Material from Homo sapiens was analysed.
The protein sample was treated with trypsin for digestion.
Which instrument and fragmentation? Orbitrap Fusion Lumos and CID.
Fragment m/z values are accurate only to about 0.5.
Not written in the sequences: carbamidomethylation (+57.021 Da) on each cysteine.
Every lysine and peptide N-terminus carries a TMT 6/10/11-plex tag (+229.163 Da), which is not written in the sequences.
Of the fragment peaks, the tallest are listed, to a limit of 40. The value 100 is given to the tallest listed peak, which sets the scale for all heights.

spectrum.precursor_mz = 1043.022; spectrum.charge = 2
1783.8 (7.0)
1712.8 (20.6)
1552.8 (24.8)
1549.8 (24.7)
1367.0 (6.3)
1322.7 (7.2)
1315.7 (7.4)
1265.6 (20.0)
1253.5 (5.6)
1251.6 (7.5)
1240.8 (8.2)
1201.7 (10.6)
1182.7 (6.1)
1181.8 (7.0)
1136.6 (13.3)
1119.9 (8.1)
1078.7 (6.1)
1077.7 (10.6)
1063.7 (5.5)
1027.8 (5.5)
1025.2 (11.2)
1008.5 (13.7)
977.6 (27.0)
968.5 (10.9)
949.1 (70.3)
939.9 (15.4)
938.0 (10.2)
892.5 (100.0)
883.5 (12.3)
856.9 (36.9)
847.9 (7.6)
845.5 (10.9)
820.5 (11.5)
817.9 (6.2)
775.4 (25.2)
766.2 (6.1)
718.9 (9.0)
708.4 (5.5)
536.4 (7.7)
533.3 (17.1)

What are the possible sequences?
DTSPGSAYQEGGGLYALGL, very strong

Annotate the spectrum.
y5 (536.4); y9 (820.5); y11 +QE (1077.7); y12 +Y (1240.8); y16 (1552.8); b3 +DTS (533.3); b7 (845.5); b8 +Y (1008.5); b9 +Q (1136.6); b10 +E (1265.6); b11 +G (1322.7); b14 +GGL (1549.8); b15 +Y (1712.8); b16 +A (1783.8); y11 13C (1078.7)

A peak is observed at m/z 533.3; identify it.
Peak m/z 533.3 -> b3: the first 3 residues (DTS), charge 1+.